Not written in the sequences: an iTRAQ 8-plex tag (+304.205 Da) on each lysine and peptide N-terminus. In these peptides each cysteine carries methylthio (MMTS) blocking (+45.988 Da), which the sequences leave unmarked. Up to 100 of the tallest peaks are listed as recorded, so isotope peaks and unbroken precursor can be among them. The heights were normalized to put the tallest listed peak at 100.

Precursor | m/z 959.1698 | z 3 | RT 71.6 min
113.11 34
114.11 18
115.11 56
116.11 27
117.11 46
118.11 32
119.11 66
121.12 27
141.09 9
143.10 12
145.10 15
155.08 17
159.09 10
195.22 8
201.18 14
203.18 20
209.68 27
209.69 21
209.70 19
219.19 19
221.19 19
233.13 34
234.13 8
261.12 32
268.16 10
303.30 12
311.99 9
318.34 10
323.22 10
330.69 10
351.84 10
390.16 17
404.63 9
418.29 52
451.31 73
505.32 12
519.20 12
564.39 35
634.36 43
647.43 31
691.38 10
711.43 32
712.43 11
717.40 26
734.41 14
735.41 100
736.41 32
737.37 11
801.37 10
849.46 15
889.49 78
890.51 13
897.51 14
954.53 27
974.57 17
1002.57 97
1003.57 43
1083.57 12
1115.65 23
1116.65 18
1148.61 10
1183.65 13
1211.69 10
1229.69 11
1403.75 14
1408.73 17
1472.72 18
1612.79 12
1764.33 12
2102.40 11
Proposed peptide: LSETPGLINSSPYEEGWM[Oxidation]IK, 99%
Formula: C115[13C]14H203N29[15N]2O40S | Calculated monoisotopic mass: 2874.4935 Da | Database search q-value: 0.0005 | From protein: Glycine cleavage system H protein (LOC543355, A0A3B6NSE8) | Order not fixed by the main ion series: P5-G6, P12-E14
Peak assignments: 113.11 (tag reporter) | 114.11 (tag reporter) | 115.11 (tag reporter) | 116.11 (tag reporter) | 117.11 (tag reporter) | 118.11 (tag reporter) | 119.11 (tag reporter) | 121.12 (tag reporter) | 155.08 (int. PG) | 159.09 (imm(W)) | 233.13 (int. PY-CO) | 234.13 (int. PY-CO iso1) | 261.12 (int. PY) | 268.16 (int. PGL) | 390.16 (int. PYE) | 418.29 (b1) | 451.31 (y1) | 505.32 (b2) | 519.20 (int. PYEE) | 564.39 (y2) | 634.36 (b3) | 647.43 (y3-CH4SO) | 711.43 (y3) | 717.40 (b4-H2O) | 735.41 (b4) | 736.41 (b4 iso1) | 889.49 (b6) | 897.51 (y4) | 954.53 (y5) | 974.57 (a7) | 1002.57 (b7) | 1003.57 (b7 iso1) | 1083.57 (y6) | 1115.65 (b8) | 1116.65 (b8 iso1) | 1148.61 (y7-CH4SO) | 1211.69 (b9-H2O) | 1229.69 (b9) | 1403.75 (b11) | 1408.73 (y9-CH4SO) | 1472.72 (y9)

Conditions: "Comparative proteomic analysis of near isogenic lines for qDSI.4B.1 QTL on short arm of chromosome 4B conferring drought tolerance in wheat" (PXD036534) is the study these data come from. The sample comes from Triticum aestivum. Conditions of this sample: strain: near-isogenic line pair qDSI.4B.1-8; material: flag leaf; time: 7 days after anthesis; fraction: 8. Protease: trypsin. Instrument for these spectra: Q Exactive HF.